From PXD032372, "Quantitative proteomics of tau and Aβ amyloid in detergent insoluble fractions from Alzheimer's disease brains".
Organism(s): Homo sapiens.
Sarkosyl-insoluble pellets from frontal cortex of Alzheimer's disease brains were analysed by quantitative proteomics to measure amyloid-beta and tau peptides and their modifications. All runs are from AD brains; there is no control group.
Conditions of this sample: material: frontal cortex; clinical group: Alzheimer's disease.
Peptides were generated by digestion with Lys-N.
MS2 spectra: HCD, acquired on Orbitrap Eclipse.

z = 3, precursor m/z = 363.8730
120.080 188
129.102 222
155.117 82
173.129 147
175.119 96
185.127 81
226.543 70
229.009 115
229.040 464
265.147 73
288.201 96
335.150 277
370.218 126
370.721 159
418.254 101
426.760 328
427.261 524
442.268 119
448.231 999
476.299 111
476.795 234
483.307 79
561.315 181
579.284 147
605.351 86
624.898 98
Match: KIEASLC[+57.0215]RI
Confidence: confident, 99%
Competing matches: none
PTMs: carbamidomethylation on C7; Matched intensity: 28%; From protein: Guanine nucleotide-binding protein G(I)/G(S)/G(O) subunit gamma-3 (GNG3, P63215); Protein positions: 24-32; Protein's organism: Homo sapiens; Neutral mass: 1088.597 Da; Residues the ladder does not order: K1-A4, R8-I9
Peak labels: 265.15 [b5++]; 288.20 [y2+]; 442.27 [b4+]; 448.23 [y3+]; 561.32 [y4+]